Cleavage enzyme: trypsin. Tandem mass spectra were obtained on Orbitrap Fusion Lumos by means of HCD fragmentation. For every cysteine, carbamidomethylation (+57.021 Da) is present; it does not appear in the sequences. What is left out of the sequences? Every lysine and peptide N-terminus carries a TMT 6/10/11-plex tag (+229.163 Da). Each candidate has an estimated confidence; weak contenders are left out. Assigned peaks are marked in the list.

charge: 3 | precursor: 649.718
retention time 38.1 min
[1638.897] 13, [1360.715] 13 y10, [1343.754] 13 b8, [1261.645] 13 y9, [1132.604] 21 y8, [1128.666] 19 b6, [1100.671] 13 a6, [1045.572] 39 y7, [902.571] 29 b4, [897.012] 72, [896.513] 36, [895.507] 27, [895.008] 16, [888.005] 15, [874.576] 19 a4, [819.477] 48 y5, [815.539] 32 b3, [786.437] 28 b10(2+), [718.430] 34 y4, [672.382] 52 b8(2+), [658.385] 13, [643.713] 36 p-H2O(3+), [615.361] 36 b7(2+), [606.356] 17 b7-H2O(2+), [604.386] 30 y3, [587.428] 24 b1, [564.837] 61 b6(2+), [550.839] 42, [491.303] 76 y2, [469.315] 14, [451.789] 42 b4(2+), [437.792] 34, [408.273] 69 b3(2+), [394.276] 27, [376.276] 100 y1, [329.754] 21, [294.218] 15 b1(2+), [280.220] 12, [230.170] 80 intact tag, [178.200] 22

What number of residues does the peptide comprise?
Residue count: 11.

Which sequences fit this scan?
KVESPETNIDK, firm

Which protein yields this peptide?
Zinc finger CCCH domain-containing protein 11A (Zc3h11a, Q6NZF1), residues 309 to 319.

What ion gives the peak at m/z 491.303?
The identity of the m/z 491.303 peak is y2: the last 2 residues (DK), charge 1+.

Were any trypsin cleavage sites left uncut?
The chain stayed uncut after K1, which makes 1.

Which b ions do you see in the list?
b1, b3, b4, b6, b7, b8 and b10.